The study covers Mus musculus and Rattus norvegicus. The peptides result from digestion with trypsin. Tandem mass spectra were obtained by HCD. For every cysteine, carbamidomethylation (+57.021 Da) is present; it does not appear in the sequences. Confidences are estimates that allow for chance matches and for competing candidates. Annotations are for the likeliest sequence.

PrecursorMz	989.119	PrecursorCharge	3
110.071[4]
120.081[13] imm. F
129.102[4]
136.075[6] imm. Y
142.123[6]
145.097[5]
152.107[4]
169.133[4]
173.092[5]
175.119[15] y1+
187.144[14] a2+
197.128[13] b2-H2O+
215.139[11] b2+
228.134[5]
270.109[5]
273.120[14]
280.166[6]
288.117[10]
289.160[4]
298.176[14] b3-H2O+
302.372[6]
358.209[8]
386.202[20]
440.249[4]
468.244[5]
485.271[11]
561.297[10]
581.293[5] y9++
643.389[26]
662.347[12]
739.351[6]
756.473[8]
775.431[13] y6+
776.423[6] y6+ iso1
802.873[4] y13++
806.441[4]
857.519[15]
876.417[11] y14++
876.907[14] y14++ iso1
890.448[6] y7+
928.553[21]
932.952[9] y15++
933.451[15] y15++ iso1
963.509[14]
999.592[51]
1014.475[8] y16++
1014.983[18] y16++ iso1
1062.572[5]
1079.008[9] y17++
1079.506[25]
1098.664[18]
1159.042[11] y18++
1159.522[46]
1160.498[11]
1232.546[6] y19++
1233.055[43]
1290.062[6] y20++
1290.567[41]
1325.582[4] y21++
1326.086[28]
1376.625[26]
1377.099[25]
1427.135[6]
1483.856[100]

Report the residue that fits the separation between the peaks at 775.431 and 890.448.
Observed 115.017, residue mass 115.027, matched to aspartate (D).

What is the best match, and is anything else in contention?
LTTADFCEYLFQAEDRDDMLGWIR
Probability: 0.99

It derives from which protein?
Rho GTPase-activating protein 23 (Arhgap23, Q69ZH9, Mus musculus), residues 774 to 797; it is shared, with other genes numbering 1.